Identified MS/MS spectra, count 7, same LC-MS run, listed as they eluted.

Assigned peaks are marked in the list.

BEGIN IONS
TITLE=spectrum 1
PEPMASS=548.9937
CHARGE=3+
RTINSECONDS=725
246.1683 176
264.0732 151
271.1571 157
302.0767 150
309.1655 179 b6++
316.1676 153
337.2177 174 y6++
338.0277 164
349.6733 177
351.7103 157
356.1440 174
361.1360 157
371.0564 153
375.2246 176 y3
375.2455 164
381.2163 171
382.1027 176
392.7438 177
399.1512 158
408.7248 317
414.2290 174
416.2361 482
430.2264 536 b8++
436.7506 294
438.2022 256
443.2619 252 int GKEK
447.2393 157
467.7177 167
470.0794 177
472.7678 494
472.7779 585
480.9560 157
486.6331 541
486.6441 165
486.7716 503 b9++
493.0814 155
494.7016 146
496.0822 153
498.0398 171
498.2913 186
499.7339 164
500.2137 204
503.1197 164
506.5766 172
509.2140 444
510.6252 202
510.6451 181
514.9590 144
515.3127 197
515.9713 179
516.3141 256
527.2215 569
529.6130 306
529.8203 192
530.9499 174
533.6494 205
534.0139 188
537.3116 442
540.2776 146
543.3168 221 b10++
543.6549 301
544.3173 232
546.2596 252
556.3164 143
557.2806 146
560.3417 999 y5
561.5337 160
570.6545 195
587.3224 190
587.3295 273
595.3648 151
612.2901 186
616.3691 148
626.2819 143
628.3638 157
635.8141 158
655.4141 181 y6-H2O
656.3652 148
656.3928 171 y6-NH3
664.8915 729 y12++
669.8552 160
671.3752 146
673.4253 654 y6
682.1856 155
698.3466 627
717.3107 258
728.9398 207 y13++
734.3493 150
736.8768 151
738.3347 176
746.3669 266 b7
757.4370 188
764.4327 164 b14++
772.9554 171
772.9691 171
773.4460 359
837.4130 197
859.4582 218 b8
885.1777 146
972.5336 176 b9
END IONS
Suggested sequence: TSKGDKELLIGKEKV
Reliability: 99%

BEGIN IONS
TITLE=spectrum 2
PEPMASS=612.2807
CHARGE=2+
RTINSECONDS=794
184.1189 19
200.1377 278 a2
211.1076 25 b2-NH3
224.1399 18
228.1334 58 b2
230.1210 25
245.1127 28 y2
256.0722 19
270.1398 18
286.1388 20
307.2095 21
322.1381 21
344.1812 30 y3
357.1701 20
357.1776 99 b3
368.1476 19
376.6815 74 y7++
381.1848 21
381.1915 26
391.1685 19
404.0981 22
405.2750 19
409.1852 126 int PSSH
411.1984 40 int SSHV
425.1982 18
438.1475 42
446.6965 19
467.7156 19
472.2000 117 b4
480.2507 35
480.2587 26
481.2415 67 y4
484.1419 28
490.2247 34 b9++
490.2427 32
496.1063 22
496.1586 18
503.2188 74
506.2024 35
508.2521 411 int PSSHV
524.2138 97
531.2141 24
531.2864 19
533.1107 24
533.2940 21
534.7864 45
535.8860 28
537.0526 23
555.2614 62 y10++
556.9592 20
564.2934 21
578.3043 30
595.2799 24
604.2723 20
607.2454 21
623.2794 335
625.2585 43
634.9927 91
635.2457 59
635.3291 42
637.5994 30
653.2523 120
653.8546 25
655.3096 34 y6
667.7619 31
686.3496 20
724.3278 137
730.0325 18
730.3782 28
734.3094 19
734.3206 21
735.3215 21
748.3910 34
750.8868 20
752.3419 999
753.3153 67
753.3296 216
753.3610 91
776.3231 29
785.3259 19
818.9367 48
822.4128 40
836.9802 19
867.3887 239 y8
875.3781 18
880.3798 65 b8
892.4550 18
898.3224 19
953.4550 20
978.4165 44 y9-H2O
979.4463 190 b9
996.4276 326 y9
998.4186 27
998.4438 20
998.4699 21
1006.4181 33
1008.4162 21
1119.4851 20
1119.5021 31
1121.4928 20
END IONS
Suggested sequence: NIEDPSSHVPE
Reliability: 99%

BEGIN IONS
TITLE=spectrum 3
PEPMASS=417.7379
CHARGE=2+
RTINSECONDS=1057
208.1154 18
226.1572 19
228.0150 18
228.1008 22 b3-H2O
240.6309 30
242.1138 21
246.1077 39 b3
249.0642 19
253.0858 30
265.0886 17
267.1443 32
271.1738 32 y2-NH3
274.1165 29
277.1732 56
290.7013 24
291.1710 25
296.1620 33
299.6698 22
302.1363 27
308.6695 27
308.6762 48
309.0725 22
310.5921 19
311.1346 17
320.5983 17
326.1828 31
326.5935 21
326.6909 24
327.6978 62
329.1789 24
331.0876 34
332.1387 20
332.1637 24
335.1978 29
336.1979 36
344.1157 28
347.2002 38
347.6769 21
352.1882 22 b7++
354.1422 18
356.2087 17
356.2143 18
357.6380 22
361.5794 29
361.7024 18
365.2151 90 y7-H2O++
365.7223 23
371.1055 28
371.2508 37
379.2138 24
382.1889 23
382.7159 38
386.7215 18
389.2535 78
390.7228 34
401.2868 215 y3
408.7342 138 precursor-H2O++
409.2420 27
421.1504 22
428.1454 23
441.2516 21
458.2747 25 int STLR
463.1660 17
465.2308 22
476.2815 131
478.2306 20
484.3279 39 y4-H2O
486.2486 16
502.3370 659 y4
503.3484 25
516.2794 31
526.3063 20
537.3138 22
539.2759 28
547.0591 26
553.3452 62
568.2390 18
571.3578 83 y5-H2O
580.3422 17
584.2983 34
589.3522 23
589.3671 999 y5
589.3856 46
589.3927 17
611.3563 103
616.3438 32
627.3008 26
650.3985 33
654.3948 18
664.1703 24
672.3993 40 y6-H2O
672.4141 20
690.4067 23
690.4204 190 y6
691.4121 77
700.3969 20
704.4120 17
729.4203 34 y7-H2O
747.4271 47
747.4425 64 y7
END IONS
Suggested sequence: SGTSTLRL
Reliability: 99%
Protein's organism: Mus musculus

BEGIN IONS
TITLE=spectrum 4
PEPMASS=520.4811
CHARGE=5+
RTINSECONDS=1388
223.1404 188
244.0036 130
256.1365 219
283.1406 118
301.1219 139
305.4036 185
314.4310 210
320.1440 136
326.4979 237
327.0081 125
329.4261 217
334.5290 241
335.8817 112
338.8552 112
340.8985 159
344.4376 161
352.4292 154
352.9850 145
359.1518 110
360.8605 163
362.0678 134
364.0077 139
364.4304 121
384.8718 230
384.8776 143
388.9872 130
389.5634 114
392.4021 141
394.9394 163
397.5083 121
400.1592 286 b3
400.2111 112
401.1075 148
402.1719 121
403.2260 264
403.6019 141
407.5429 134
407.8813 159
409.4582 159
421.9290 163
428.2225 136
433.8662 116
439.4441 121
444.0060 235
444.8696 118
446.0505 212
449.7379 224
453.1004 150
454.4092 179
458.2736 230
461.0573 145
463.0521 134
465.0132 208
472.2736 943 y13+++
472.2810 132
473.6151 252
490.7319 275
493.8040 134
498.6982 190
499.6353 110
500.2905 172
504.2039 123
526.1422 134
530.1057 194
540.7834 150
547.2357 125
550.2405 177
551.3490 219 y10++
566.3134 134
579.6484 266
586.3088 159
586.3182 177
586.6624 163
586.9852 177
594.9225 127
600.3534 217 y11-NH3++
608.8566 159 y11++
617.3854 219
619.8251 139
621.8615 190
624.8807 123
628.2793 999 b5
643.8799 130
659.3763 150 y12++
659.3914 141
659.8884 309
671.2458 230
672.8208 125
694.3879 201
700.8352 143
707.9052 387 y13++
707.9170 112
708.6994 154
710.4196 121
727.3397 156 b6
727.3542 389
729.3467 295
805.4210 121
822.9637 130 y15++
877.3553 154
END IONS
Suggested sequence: DHFLDVVQETPTDVGKARSSRIK
Reliability: 90%
Protein's organism: Mus musculus

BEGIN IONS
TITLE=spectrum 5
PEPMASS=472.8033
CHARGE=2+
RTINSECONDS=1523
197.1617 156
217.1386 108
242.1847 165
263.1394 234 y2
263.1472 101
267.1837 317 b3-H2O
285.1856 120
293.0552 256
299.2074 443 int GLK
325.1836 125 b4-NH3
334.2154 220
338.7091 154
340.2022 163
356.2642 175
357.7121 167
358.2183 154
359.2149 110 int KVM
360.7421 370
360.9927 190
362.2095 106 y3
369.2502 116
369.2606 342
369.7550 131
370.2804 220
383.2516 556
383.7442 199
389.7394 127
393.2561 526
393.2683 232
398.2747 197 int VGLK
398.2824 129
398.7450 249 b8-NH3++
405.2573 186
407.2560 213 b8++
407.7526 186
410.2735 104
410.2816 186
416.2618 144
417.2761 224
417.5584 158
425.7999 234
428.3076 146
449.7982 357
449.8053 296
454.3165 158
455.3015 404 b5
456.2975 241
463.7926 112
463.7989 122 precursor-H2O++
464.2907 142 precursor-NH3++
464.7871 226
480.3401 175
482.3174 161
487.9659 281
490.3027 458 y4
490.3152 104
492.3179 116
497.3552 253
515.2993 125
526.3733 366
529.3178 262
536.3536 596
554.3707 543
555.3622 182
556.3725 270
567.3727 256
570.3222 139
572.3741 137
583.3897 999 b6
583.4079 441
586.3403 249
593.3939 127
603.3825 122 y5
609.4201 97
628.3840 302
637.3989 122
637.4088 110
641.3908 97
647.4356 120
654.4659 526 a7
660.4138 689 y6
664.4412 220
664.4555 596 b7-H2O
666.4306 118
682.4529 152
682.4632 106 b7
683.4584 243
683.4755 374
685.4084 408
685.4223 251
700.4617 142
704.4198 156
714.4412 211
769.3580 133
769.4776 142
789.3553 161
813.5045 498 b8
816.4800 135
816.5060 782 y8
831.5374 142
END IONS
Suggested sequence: KGVGLKVMI
Reliability: 99%
Protein's organism: Mus musculus

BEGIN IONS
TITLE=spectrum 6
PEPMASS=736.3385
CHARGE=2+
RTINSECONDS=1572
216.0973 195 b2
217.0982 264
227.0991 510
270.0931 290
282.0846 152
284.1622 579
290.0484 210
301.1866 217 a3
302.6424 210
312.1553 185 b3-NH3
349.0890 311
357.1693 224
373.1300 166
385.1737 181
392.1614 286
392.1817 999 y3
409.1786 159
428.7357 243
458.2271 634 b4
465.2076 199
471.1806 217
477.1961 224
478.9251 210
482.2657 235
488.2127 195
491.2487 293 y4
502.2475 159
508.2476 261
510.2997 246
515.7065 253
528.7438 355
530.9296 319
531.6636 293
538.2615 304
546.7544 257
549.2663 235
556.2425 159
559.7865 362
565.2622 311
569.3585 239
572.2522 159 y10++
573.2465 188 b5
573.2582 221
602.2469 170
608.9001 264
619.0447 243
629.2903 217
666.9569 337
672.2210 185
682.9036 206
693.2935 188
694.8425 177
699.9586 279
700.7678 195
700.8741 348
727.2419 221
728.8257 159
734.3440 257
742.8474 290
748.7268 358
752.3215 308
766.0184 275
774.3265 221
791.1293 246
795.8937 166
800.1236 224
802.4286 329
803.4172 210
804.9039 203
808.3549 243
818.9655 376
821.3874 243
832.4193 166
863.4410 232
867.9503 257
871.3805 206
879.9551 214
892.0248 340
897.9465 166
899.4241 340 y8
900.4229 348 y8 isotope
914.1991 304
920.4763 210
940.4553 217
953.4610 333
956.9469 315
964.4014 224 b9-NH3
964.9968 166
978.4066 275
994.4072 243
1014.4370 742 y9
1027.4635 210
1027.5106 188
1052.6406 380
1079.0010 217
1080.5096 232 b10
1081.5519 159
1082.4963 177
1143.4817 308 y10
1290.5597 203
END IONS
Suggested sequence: TNIEDPSSHVPEF
Reliability: 98%

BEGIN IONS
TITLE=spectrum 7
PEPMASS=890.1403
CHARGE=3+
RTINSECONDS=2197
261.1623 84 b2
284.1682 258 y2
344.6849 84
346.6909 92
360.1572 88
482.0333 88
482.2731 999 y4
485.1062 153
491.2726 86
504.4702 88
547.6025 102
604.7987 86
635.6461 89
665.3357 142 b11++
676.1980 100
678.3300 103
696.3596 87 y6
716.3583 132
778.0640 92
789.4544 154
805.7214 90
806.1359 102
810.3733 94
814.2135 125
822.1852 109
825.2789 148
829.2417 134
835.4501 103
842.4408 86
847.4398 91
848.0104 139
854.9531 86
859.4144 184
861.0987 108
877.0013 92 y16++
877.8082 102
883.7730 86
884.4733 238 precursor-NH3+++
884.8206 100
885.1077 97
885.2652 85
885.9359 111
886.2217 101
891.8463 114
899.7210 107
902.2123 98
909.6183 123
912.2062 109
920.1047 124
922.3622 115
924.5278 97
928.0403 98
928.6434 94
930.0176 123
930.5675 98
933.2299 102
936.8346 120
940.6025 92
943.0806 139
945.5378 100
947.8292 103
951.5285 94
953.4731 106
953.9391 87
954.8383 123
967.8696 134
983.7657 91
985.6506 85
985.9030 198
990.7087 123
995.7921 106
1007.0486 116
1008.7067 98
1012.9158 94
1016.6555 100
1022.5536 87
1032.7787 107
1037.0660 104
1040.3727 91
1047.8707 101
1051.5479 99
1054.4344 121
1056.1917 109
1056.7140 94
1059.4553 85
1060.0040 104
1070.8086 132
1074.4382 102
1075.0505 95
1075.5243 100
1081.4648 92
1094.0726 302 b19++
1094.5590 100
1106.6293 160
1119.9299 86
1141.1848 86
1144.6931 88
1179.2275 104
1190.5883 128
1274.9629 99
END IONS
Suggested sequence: FIIFEEHTQSPIFVGKVVDPTHK
Reliability: 85%

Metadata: The sample comes from Mus musculus. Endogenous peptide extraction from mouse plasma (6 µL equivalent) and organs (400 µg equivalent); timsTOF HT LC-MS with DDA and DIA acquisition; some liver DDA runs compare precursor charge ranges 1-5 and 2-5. Conditions of this sample: material: plasma; extract: endogenous peptide extract. There was no protease digestion in this experiment. The spectra were recorded on timsTOF HT.